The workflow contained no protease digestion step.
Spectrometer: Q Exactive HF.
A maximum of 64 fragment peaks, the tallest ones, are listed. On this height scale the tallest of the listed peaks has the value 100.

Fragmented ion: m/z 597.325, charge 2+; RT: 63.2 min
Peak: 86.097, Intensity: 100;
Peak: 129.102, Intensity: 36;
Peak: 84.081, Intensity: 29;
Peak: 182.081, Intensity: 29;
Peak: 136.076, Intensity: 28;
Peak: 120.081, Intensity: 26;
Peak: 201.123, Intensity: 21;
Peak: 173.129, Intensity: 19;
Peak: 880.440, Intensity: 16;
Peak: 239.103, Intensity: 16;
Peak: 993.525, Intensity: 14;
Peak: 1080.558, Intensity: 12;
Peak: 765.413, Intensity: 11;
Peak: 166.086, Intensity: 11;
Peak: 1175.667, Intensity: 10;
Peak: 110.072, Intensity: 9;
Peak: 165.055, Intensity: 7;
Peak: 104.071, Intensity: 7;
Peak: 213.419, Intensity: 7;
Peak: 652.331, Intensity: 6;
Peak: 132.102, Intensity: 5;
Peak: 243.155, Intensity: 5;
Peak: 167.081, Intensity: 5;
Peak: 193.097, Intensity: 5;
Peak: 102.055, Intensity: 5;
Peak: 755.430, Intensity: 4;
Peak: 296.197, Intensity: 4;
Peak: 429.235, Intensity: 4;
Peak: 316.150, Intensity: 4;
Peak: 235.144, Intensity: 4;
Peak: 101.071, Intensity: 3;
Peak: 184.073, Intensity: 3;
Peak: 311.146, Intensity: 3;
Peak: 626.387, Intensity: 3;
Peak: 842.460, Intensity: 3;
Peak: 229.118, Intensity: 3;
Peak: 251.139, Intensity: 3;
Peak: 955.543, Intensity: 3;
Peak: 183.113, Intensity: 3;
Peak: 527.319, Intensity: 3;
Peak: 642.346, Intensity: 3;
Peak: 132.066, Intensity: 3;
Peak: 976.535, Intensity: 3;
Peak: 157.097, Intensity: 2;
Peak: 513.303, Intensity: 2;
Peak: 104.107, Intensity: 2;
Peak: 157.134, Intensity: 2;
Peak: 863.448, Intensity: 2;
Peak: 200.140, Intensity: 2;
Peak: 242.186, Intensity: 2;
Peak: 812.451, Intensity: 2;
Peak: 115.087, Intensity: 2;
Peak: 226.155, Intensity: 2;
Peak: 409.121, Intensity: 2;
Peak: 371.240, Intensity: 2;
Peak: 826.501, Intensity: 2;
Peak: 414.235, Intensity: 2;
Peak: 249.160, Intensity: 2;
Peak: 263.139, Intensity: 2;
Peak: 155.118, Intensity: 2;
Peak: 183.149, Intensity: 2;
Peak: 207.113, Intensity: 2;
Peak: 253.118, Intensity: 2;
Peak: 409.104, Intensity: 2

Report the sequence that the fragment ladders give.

For precursor m/z 597.325 and charge 2+: neutral mass 1192.635 Da.

In the y series, reading runs from the C-terminus and begins at water plus a proton (19.018):
y1 182.081: +163.063 = Y
y2 239.103: +57.022 = G
y 652.331: +413.228 = residues not identified by this step
y 765.413: +113.082 = L/I
y 880.440: +115.027 = D
y 993.525: +113.085 = L/I
y 1080.558: +87.033 = S
From the end of the y ladder to the whole peptide (MH+): 113.08 = L/I

Start at 1.007 (a proton) and follow the b series from the N-terminus:
b2 201.123: +200.116 = perhaps L/I + S, or T + V (order unknown)
b4 429.235: +228.112 = perhaps D + L/I, or E + V, or M + P (order unknown)
b 826.501: +397.266 = residues not identified by this step
b 955.543: +129.042 = E
MH+ - H2O - last b ion: 220.09 = perhaps G + Y (order unknown)

Given the precursor mass, the b ion at 826.501 and the y ion at 652.331 break bonds that are 284.18 apart: perhaps K + R (order unknown)

Partial sequence: LSLDL{284.18}EGY. L = Leu or Ile.

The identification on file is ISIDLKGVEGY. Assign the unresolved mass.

Gap 284.18 -> KGV (284.185)
Total: 1192.634 Da calculated, 1192.635 Da from the precursor.

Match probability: 0.99
What each peak is: {"84.081": "immonium K-NH3", "86.097": "immonium L/I", "102.055": "immonium E", "129.102": "int. GV-CO", "136.076": "immonium Y", "157.097": "int. GV", "173.129": "a2", "182.081": "y1", "183.113": "b2-H2O", "201.123": "b2", "229.118": "int. ID", "239.103": "y2", "242.186": "int. LK", "296.197": "b3-H2O", "316.150": "int. SID", "414.235": "int. DLKG", "429.235": "b4", "652.331": "y6", "765.413": "y7", "826.501": "b8", "880.440": "y8", "955.543": "b9", "993.525": "y9", "1080.558": "y10"}